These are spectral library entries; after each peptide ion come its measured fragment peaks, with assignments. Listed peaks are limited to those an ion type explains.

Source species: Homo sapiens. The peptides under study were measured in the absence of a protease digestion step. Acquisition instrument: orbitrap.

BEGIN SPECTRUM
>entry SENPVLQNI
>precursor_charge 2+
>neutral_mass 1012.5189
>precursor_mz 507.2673
m/z  intensity  assignment
640.331  113  b6+
623.306  58  b6-NH3+
527.248  166  b5+
510.222  89  b5-NH3+
499.249  104  a5+
438.272  86  int. PVLQ
428.179  98  b4+
424.255  53  int. NPVL
357.178  126  y3-NH3+
356.195  104  y3-H2O+
331.124  145  b3+
311.173  127  int. NPV
310.214  74  int. PVL
246.146  208  y2+
244.093  46  int. EN
242.150  154  int. LQ
229.118  186  y2-NH3+
226.082  52  int. EN-H2O
217.082  293  b2+
197.129  105  int. PV
189.088  214  a2+
169.134  105  int. PV-CO
132.102  231  y1+
87.056  260  immonium N
86.097  1000  immonium L/I
84.045  76  immonium E-H2O
72.081  268  immonium V
END SPECTRUM
ID confidence: 0.99

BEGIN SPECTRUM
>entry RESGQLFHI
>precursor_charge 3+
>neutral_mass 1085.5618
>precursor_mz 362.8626
m/z  intensity  assignment
640.344  109  y5-NH3+
558.265  183  b5+
530.266  67  a5+
529.316  85  y4+
430.206  298  b4+
416.230  207  y3+
402.212  70  a4+
398.219  113  y3-H2O+
373.184  127  b3+
355.173  150  b3-H2O+
286.151  515  b2+
285.134  235  int. FH
269.161  353  y2+
258.157  87  a2+
132.102  70  y1+
120.081  266  immonium F
110.072  239  immonium H
102.056  258  immonium E
101.072  86  immonium Q
86.097  1000  immonium L/I
84.045  514  immonium E-H2O
END SPECTRUM
ID confidence: 0.99

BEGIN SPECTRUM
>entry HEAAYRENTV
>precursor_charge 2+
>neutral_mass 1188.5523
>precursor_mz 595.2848
m/z  intensity  assignment
1052.504  658  y9+
1034.491  36  y9-H2O+
923.463  1000  y8+
852.418  164  y7+
781.373  64  y6+
586.277  47  precursor-H2O++
536.746  33  b9++
486.211  26  b8++
338.145  36  b3+
320.135  89  b3-H2O+
267.110  426  b2+
249.099  186  b2-H2O+
239.116  246  a2+
110.072  914  immonium H
84.045  25  immonium E-H2O
END SPECTRUM
ID confidence: 0.99

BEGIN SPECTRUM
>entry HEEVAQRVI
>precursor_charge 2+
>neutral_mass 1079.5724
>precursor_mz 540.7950
m/z  intensity  assignment
1080.585  1000  precursor+
943.524  511  y8+
850.422  162  b7+
814.480  621  y7+
685.437  187  y6+
586.370  135  y5+
495.225  36  b4+
475.250  57  b8++
396.151  73  b3+
378.141  73  b3-H2O+
299.172  73  int. VAQ
267.109  348  b2+
249.099  92  b2-H2O+
239.114  149  a2+
229.119  106  int. EV
110.072  626  immonium H
102.056  111  immonium E
101.072  64  immonium Q
84.045  59  immonium E-H2O
END SPECTRUM
ID confidence: 0.99